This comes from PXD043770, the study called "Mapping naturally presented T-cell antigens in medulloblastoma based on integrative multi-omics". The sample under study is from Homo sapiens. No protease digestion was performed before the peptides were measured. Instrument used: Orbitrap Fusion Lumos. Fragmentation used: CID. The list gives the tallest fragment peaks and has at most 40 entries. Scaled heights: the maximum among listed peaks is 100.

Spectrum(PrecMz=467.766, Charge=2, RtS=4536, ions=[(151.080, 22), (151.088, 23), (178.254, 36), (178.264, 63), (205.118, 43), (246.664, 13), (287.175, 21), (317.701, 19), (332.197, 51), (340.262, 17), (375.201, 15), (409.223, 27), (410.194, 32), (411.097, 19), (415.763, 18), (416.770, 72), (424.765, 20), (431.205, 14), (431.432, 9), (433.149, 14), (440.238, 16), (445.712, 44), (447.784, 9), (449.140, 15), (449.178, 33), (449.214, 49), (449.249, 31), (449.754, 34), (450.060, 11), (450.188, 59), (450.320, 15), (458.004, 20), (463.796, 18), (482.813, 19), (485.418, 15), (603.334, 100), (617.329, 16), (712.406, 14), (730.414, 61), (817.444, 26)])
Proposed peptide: IAFPTSISV
Match confidence: 0.99
Other contenders: -
Mods: none; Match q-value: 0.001
Interpreted peaks:
205.12,y2
603.33,y6
332.20,b3
617.33,b6
730.41,b7
817.44,b8
712.41,b7-H2O